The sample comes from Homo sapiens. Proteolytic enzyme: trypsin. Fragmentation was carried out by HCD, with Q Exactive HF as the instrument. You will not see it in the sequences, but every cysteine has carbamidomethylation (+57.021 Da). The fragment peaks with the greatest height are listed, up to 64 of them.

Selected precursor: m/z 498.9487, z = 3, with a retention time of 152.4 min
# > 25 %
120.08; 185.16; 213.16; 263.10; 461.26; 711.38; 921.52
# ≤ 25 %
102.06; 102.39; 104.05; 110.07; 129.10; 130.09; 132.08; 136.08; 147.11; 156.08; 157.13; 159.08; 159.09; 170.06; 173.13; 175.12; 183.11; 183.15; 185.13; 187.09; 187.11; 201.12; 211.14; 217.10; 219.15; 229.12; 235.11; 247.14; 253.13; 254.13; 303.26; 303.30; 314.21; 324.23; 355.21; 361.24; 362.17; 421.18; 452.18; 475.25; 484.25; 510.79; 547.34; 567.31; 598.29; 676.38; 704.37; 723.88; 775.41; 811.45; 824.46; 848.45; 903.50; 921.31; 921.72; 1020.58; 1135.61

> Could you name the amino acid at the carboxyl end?
Lysine, i.e. K.

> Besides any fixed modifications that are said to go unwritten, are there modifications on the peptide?
No reportable modification.

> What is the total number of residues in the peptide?
13 amino acid residues.

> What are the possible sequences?
LVFDVPLLNEHAK
How sure: firm

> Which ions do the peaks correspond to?
147.11 [y1] | 355.21 [y3] | 484.25 [y4] | 598.29 [y5] | 711.38 [y6] | 824.46 [y7] | 921.52 [y8] | 461.26 [y8^2+] | 1020.58 [y9] | 510.79 [y9^2+] | 1135.61 [y10] | 213.16 [b2] | 475.25 [b4] | 129.10 [y1-H2O] | 130.09 [y1-NH3] | 201.12 [y2-NH3] | 903.50 [y8-H2O] | 185.16 [a2] | 183.15 [int. PL-CO] | 211.14 [int. PL] | 219.15 [int. VF-CO] | 235.11 [int. FD-CO] | 247.14 [int. VF] | 263.10 [int. FD] | 324.23 [int. PLL] | 362.17 [int. VFD] | 567.31 [int. PLLNE] | 704.37 [int. PLLNEH] | 102.06 [immonium E] | 110.07 [immonium H] | 120.08 [immonium F]